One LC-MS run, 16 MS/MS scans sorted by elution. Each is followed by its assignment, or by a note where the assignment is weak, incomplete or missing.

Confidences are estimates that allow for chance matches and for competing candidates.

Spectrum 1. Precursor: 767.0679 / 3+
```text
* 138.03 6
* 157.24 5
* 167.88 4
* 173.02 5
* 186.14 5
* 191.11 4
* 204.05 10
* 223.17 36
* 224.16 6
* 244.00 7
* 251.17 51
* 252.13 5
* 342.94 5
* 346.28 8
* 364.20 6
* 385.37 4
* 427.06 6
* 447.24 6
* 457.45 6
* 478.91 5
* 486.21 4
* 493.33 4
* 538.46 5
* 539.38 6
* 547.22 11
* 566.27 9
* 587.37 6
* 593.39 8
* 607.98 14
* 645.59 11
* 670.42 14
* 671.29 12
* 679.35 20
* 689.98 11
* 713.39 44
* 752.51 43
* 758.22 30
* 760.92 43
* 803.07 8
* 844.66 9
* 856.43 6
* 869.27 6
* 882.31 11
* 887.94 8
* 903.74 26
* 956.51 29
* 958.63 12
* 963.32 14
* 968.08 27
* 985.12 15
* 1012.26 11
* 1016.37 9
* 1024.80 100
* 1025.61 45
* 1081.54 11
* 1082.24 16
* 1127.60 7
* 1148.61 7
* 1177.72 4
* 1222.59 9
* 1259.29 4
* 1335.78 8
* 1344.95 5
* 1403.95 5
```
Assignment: HILEGGSGVIIEHPGEESPGRK with an M+1 precursor
Reliability: fairly confident
Runners-up: n/a
PTMs: none
Bonds covered: 10 of 21
Labelled peaks:
1024.80 → y20²⁺
251.17 → b2
760.92 → parent-H2O³⁺
223.17 → a2
956.51 → y9
968.08 → y19²⁺
903.74 → y18²⁺
963.32 → b10
547.22 → y10²⁺
1081.54 → y21²⁺
1222.59 → y11
346.28 → b3-H2O
1335.78 → y12
803.07 → y15²⁺
364.20 → b3
457.45 → y4
478.91 → y9²⁺
493.33 → b4

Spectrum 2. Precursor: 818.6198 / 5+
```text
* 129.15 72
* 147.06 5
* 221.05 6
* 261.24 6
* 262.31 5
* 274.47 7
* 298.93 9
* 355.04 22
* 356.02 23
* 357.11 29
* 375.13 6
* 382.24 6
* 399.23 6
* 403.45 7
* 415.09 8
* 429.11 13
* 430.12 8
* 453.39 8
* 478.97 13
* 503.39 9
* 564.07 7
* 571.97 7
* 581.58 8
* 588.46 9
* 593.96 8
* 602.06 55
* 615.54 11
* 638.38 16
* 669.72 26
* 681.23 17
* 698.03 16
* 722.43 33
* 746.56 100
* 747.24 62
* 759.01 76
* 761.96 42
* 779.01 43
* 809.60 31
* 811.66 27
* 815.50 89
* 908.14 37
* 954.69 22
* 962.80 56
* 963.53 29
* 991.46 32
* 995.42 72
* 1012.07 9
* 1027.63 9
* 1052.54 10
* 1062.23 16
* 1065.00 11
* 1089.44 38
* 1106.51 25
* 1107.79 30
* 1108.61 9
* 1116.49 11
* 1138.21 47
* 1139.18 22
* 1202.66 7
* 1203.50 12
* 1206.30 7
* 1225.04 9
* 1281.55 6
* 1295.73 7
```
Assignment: KDVNDTASFKPPEVASKPPGASLAGPKPVPQSQFSEHDK with an M+1 precursor
Reliability: tentative
Runners-up: KDVNDTASFKPPEVASKPPGASLAGPKPVPQ[Deamidated]SQFSEHDK (doubtful); KDVNDTASFKPPEVASKPPGASLAGPKPVPQSQ[Deamidated]FSEHDK (doubtful)
Labelled peaks, taking the likeliest candidate:
759.01 → y22³⁺
995.42 → b30³⁺
129.15 → y1-H2O
962.80 → y28³⁺ or b29³⁺
602.06 → y10²⁺ or b11²⁺
1089.44 → y21²⁺
908.14 → b17²⁺
1106.51 → b10
1203.50 → b11
1012.07 → y19²⁺
1202.66 → y10
1281.55 → b26²⁺
399.23 → y3
147.06 → y1

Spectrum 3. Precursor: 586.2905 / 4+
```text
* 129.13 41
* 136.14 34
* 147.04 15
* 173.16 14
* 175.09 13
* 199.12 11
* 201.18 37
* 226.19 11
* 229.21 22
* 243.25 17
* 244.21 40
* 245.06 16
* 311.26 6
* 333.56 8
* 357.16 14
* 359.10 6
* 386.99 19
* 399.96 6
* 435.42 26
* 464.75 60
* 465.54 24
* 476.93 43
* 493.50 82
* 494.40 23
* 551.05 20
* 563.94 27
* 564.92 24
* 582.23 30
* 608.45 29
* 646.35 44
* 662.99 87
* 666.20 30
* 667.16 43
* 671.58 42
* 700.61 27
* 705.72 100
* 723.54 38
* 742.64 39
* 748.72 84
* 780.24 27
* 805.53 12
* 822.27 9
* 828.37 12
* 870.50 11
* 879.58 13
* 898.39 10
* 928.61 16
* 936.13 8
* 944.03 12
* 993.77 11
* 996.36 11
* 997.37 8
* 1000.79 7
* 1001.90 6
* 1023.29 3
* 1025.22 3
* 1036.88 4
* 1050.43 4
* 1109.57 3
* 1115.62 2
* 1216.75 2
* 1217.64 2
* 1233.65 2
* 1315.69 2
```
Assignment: VEDFNRHLDTLTEHYDIPK
Reliability: fairly confident
Runners-up: n/a
PTMs: none
Bonds covered: 12 of 18
Labelled peaks:
705.72 → y17³⁺
662.99 → b16³⁺
748.72 → y18³⁺
667.16 → y16³⁺
129.13 → y1-H2O
244.21 → y2
201.18 → a2
136.14 → imm(Y)
666.20 → y11²⁺
700.61 → b17³⁺
563.94 → b9²⁺
229.21 → b2
386.99 → y6²⁺
147.04 → y1
357.16 → y3
993.77 → b16²⁺
226.19 → y2-H2O
870.50 → a7
898.39 → b7
936.13 → b15²⁺
1050.43 → b17²⁺
1109.57 → b9-NH3
1115.62 → y9
1216.75 → y10

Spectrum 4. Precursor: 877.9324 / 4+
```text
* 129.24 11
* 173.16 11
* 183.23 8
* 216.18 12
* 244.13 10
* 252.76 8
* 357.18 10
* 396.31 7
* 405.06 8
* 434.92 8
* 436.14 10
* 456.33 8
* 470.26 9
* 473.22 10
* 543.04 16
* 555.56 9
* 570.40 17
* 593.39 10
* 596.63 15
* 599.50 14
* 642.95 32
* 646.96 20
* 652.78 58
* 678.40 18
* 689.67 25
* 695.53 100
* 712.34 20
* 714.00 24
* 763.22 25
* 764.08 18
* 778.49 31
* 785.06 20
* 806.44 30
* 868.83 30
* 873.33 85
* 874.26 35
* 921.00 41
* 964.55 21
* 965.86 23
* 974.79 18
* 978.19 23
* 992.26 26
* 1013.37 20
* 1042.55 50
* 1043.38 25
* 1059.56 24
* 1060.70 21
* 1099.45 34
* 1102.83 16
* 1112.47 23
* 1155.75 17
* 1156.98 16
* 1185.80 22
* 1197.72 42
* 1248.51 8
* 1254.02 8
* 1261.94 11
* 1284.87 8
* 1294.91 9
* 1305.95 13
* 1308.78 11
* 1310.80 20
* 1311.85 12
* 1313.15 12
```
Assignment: GNGDRQFAGPHFAAVNSNNEIIITDFHNHSVK with an M+2 precursor
Reliability: fairly confident
Runners-up: n/a
PTMs: none
Bonds covered: 12 of 31
Labelled peaks:
695.53 → b20³⁺
873.33 → parent-H2O⁴⁺
652.78 → b19³⁺
1042.55 → b20²⁺
1197.72 → y10
921.00 → b18²⁺
1099.45 → b21²⁺
642.95 → b12²⁺
868.83 → y7 or y23³⁺
714.00 → b14²⁺
978.19 → b19²⁺
1112.47 → y20²⁺
1185.80 → y21²⁺
1310.80 → y11
1013.37 → b28³⁺
678.40 → b13²⁺
1155.75 → b22²⁺
543.04 → y9²⁺
599.50 → y10²⁺
1311.85 → y11 isotope
129.24 → y1-H2O
470.26 → y4
434.92 → y7²⁺
1284.87 → b12

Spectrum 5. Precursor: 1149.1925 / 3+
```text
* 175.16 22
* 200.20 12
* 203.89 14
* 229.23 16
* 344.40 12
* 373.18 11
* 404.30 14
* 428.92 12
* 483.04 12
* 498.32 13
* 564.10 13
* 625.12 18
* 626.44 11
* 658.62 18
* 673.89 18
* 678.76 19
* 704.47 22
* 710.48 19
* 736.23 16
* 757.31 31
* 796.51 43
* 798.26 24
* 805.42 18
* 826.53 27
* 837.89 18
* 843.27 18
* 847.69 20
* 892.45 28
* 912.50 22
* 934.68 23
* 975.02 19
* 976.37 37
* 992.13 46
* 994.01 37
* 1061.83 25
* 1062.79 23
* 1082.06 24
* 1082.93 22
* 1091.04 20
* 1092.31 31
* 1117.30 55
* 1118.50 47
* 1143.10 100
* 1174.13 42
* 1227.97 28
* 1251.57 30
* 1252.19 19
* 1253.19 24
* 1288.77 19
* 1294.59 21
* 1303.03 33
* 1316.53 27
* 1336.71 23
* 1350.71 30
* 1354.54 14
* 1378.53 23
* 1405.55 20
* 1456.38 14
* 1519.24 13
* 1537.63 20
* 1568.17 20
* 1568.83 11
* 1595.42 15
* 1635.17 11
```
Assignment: KEDAEHMVAAQQDTLDAEIHIETEN[Deamidated]QGMYK
Reliability: doubtful
Runners-up: KEDAEHMVAAQQ[Deamidated]DTLDAEIHIETENQGMYK (doubtful); KEDAEHMVAAQ[Deamidated]QDTLDAEIHIETENQGMYK (doubtful)
The fragments leave the site open.
Labelled peaks, taking the likeliest candidate:
1143.10 → parent-H2O³⁺
1117.30 → b20²⁺
992.13 → b18²⁺
1303.03 → y23²⁺
1350.71 → y11
1537.63 → b14-NH3 or y27²⁺
710.48 → b6
1288.77 → b23²⁺
498.32 → y4
626.44 → y5
373.18 → b3
1568.83 → b28²⁺

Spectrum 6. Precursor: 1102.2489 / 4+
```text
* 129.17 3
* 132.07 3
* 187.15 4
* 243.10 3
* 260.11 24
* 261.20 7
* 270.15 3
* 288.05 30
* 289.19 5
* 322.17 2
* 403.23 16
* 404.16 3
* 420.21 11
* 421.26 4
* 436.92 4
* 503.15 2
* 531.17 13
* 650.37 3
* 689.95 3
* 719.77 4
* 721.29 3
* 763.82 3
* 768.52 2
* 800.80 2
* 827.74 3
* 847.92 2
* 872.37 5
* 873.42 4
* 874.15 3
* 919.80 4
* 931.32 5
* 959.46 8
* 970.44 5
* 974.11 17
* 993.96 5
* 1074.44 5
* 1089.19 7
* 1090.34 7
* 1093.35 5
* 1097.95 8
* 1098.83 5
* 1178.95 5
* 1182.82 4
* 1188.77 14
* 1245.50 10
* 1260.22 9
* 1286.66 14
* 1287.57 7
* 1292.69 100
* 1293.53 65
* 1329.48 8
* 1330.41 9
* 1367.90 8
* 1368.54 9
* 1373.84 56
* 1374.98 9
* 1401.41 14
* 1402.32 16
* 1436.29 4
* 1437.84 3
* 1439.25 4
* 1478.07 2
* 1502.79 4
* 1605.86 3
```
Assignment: TWDQPSQSASFTHMPQSPNVFNEHMTNNTMSPGTAAQSLK with an M+1 precursor
Reliability: leaning
Runners-up: n/a
Labelled peaks:
1292.69 → y36³⁺
288.05 → b2
260.11 → y2
403.23 → b3
1401.41 → y26²⁺
531.17 → b4
1245.50 → y23²⁺
1368.54 → b24-H2O²⁺
1260.22 → y35³⁺
959.46 → y10
872.37 → y9
436.92 → y9²⁺
873.42 → y9 isotope
404.16 → b3 isotope
243.10 → y2-NH3
270.15 → b2-H2O
503.15 → a4

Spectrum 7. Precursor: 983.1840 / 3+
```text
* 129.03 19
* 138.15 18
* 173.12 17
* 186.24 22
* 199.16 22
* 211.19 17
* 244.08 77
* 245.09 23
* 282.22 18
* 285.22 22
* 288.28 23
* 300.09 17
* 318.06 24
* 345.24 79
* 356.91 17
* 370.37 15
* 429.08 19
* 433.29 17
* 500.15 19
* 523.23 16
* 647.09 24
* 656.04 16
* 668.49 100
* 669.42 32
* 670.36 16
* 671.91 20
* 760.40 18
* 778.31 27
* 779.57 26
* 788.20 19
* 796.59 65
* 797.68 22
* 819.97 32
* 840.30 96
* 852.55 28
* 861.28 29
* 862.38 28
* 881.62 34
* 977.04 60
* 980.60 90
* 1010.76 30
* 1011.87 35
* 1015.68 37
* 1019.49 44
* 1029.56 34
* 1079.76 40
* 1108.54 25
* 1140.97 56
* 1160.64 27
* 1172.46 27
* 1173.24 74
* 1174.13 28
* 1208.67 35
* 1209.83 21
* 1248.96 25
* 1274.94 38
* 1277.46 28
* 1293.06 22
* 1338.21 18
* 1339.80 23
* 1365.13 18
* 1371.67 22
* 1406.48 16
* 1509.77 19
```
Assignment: SISYSSQKAPSGVSETEEVALQPLLTPK with an M+1 precursor
Reliability: fairly confident
Runners-up: n/a
PTMs: none
Bonds covered: 12 of 27
Labelled peaks:
668.49 → y6
980.60 → y9
345.24 → y3
244.08 → y2
796.59 → y7
977.04 → parent-H2O³⁺
1019.49 → b20²⁺
1079.76 → y10
1208.67 → y11
881.62 → b8
669.42 → y6 isotope
1010.76 → b20-H2O²⁺
779.57 → y7-NH3
1108.54 → a11
1248.96 → y24²⁺
647.09 → b13²⁺
288.28 → b3
797.68 → y7 isotope
1209.83 → y11 isotope
173.12 → a2 or y3²⁺
433.29 → b4-H2O

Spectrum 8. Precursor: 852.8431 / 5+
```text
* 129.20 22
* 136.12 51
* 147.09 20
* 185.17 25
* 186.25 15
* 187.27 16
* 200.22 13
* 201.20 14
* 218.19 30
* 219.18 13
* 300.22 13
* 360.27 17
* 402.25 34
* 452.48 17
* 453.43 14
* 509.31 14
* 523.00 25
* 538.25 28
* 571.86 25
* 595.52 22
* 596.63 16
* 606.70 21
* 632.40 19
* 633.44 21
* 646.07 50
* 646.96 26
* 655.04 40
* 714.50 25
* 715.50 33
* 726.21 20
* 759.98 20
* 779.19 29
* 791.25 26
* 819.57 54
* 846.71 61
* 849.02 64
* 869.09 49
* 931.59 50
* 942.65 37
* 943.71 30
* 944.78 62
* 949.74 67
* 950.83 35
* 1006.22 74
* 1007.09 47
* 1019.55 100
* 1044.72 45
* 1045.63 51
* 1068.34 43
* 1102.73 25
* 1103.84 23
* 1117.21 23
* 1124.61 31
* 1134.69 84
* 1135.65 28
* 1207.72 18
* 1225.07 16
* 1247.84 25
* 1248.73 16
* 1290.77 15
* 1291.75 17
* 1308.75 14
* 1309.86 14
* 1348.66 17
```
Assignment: SPGQLQRPTGVAVHPSGDIIIADYDNKWVSIFSNDGKFK with an M+3 precursor
Reliability: fairly confident
Runners-up: SPGQLQRPTGVAVHPSGDIIIADYDN[Deamidated]KWVSIFSNDGKFK with an M+2 precursor (doubtful)
The 1 Da shift has two readings: isotope or deamidation.
PTMs: none
Bonds covered: 9 of 38
Labelled peaks, taking the likeliest candidate:
1006.22 → b20²⁺
949.74 → b19²⁺
849.02 → parent-H2O⁵⁺
136.12 → imm(Y)
1068.34 → b30³⁺
942.65 → y8
714.50 → y12²⁺
185.17 → b2
571.86 → y10²⁺
129.20 → y1-H2O
633.44 → b19³⁺
147.09 → y1
1291.75 → b13

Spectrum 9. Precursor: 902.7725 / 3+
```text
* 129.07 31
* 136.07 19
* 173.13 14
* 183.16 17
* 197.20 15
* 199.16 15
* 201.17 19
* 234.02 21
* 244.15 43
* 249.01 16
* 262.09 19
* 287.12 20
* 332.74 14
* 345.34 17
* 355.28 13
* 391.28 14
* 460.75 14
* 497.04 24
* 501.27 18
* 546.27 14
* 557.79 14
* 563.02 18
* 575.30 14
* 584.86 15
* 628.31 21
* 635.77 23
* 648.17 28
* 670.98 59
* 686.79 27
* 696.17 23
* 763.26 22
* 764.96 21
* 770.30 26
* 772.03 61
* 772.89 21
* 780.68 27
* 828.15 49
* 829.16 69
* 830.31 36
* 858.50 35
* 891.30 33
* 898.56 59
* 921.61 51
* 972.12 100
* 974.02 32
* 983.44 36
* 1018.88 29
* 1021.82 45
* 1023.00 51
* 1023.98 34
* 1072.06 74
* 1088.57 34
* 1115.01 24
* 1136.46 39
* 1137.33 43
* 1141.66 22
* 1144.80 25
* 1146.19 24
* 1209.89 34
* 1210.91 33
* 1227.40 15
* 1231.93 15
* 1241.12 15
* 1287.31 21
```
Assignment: GDNFETVTWLSDSEVVRAPSPGWR with an M+1 precursor
Reliability: confident
Runners-up: n/a
PTMs: none
Bonds covered: 12 of 23
Labelled peaks:
972.12 → y17²⁺
1072.06 → y19²⁺
772.03 → y14²⁺
670.98 → y12²⁺
921.61 → y16²⁺
828.15 → y15²⁺
1021.82 → y18²⁺
1136.46 → y20²⁺
1209.89 → y21²⁺
770.30 → y7
1144.80 → b21²⁺
763.26 → b7
287.12 → b3
563.02 → y10²⁺ or b5
173.13 → b2
546.27 → b5-NH3
332.74 → b6²⁺

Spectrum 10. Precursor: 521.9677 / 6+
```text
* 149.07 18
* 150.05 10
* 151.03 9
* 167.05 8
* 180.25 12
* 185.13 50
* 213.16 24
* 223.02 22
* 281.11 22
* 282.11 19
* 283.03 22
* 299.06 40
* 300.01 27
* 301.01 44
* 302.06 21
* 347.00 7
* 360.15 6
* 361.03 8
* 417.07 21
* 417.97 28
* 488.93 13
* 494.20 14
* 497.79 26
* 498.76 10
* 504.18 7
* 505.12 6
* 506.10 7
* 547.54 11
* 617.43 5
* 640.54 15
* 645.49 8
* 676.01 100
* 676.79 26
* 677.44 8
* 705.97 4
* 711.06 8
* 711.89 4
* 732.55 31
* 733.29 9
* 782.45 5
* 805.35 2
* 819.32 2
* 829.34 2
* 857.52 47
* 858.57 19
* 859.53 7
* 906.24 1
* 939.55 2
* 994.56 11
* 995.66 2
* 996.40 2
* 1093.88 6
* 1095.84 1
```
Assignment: no peptide assigned

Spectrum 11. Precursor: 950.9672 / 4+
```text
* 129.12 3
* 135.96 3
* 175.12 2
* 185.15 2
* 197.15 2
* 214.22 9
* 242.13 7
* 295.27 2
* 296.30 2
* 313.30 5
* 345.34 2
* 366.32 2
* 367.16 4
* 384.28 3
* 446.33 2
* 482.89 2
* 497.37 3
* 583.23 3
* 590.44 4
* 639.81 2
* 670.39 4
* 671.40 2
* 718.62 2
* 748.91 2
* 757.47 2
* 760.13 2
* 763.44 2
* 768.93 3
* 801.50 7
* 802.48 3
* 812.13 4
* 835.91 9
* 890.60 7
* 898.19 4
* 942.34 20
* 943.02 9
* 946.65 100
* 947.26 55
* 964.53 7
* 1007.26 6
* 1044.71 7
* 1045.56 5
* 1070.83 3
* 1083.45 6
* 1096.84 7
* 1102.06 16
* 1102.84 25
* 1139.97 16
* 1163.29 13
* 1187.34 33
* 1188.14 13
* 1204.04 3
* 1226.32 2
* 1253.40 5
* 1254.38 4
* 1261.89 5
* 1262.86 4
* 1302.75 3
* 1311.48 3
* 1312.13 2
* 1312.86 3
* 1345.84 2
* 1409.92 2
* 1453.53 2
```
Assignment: QLAALGDILSKYEEDRSAPMDFAVNTYMSHTGIR with an M+1 precursor
Reliability: confident
Runners-up: n/a
PTMs: none
Bonds covered: 14 of 33
Labelled peaks:
947.26 → y17-H2O²⁺
1187.34 → y32³⁺
1102.06 → y29³⁺
1139.97 → y30³⁺
1163.29 → y31³⁺
214.22 → a2
801.50 → y7
242.13 → b2
313.30 → b3
1261.89 → b23²⁺
670.39 → y6
590.44 → y10²⁺
384.28 → b4
802.48 → y7 isotope
1311.48 → b24²⁺
497.37 → b5
583.23 → y5
366.32 → b4-H2O
1226.32 → b22²⁺
482.89 → y8²⁺
175.12 → y1
639.81 → y11²⁺
446.33 → y4
345.34 → y3
671.40 → y6 isotope

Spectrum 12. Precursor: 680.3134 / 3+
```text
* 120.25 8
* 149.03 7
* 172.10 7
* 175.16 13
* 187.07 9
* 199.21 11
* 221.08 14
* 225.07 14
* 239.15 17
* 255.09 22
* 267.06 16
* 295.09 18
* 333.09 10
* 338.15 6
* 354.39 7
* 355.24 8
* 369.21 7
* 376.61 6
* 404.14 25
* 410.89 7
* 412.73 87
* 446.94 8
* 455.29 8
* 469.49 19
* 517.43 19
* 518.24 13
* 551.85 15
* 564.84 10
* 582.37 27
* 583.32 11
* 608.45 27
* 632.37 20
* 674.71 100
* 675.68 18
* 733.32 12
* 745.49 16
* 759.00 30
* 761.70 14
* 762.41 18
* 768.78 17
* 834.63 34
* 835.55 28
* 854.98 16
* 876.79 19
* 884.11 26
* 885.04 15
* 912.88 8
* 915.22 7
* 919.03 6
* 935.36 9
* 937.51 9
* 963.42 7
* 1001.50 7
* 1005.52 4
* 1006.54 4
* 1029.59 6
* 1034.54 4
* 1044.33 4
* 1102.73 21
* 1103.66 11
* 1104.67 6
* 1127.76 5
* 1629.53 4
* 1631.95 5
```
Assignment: NGTVMAPDLPEMLDLAGTR and a calcium ion in place of two protons (+37.947 Da), position not fixed by the fragments
Reliability: fairly confident
Runners-up: n/a
Labelled peaks:
674.71 → parent-H2O³⁺
412.73 → b8²⁺
834.63 → y15²⁺
582.37 → b11²⁺
608.45 → y11²⁺
884.11 → y16²⁺
404.14 → y4
255.09 → b3-H2O
1102.73 → y10
632.37 → y6
517.43 → y5
876.79 → y8
469.49 → b9²⁺
768.78 → y14²⁺
745.49 → y7
551.85 → y10²⁺
761.70 → b14²⁺
175.16 → y1
733.32 → y13²⁺
1103.66 → y10 isotope
333.09 → y3
937.51 → b9
355.24 → b4-NH3
172.10 → b2
354.39 → b4-H2O
963.42 → y18²⁺
1005.52 → y9
1034.54 → b10

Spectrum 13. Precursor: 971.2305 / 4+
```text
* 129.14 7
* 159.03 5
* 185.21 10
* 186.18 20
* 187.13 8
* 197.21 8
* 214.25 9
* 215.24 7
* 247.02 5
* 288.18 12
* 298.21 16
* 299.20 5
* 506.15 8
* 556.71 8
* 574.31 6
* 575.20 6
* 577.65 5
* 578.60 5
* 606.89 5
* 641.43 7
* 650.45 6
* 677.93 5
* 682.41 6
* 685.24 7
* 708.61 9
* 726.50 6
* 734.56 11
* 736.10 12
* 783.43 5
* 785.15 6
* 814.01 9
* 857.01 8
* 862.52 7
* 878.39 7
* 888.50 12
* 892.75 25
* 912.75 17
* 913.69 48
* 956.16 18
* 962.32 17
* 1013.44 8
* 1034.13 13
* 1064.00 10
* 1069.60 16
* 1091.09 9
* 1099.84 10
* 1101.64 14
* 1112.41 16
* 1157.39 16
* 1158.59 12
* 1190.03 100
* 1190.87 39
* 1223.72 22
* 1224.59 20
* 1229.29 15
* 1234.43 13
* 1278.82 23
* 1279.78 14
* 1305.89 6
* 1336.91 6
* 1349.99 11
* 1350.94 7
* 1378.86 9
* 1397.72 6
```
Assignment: QTSQRPGGSGPQQPPPTKELSNSASWQHGSSPSHTLK
Reliability: fairly confident
Runners-up: n/a
PTMs: none
Bonds covered: 8 of 36
Labelled peaks:
1190.03 → y22²⁺
913.69 → y9
962.32 → y18²⁺
1091.09 → y20²⁺
685.24 → y19³⁺
862.52 → y16²⁺
129.14 → y1-H2O
682.41 → y6
726.50 → y13²⁺
159.03 → imm(W)

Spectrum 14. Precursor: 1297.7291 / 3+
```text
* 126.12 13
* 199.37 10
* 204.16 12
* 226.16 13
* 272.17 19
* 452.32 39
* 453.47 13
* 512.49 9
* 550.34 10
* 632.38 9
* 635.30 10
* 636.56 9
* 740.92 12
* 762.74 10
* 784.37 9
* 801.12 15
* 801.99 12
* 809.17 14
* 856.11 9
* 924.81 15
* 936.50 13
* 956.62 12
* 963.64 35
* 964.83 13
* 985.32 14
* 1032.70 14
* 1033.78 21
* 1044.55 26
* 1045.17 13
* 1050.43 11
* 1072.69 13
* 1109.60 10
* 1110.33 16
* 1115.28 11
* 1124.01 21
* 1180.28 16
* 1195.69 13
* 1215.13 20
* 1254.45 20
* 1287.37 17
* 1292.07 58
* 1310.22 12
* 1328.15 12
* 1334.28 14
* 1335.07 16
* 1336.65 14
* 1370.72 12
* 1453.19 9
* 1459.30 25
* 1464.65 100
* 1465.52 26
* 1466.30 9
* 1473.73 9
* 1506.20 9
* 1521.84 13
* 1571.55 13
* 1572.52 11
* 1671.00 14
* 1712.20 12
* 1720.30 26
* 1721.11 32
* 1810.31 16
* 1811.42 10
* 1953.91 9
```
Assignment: KPLLPSLTLPYPPTGLDTSPGESERLIPVILPPEPR with an M+1 precursor
Reliability: tentative
Runners-up: n/a
Labelled peaks:
1464.65 → y27²⁺
452.32 → b4
963.64 → b9
1720.30 → y32²⁺
1044.55 → y19²⁺
272.17 → y2
1810.31 → b34²⁺
1334.28 → y25²⁺
1032.70 → a10
1671.00 → b16-H2O
1045.17 → b20²⁺
1195.69 → a11
964.83 → b9 isotope
453.47 → b4 isotope
1571.55 → y29²⁺
226.16 → b2
636.56 → b6

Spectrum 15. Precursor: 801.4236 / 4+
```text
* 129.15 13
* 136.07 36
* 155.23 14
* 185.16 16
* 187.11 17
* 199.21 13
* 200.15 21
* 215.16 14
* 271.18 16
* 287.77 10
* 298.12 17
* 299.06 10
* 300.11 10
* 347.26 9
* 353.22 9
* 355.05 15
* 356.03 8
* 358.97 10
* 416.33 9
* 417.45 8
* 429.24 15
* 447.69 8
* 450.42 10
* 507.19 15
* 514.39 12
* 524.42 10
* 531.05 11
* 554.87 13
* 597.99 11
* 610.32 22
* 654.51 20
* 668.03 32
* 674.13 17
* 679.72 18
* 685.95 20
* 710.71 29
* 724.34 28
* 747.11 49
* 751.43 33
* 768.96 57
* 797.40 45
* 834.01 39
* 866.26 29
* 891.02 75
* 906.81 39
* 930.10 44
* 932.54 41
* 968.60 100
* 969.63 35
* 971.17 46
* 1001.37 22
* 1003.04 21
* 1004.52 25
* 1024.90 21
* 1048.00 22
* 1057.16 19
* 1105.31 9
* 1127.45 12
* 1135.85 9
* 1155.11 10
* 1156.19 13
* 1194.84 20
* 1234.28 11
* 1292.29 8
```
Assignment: AGAVDVVRHWQDLGYLIIYVTGRPDMQK with an M+2 precursor
Reliability: confident
Runners-up: n/a
PTMs: none
Bonds covered: 11 of 27
Labelled peaks:
968.60 → y24³⁺
891.02 → b16²⁺
930.10 → y23³⁺
932.54 → y8
136.07 → imm(Y)
668.03 → b12²⁺
724.34 → b13²⁺ or b19³⁺
1004.52 → b18²⁺
610.32 → b11²⁺
1001.37 → y25³⁺
200.15 → b3
654.51 → y11²⁺
1194.84 → y10
271.18 → a4
129.15 → b2 or y1-H2O
597.99 → y10²⁺
416.33 → y7²⁺
1292.29 → b23²⁺

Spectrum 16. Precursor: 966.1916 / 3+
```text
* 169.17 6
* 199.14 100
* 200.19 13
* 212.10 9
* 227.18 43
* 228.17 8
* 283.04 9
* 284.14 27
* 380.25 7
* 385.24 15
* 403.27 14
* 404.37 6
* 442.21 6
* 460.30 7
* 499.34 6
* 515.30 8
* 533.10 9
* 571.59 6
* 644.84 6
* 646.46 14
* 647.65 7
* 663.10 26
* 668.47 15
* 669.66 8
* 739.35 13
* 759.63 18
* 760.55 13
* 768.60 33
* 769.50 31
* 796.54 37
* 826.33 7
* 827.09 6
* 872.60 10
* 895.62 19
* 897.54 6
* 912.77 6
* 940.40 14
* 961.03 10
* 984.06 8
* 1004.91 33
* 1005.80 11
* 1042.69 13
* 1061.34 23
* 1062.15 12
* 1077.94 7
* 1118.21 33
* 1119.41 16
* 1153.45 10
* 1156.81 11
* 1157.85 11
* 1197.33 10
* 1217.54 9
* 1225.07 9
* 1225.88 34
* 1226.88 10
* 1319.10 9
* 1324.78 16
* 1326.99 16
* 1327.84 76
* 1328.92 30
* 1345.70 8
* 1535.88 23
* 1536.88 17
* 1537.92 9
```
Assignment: none found

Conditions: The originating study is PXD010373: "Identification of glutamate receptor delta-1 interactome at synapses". organism=Mus musculus. Conditions of this sample: strain: Swiss; material: brain synaptic membrane fraction; time: postnatal day 15; extract: immunoprecipitation, on-bead tryptic digest. Digest: trypsin. Acquisition: HCD on Orbitrap Fusion Lumos. Fragment m/z values are accurate only to about 0.5.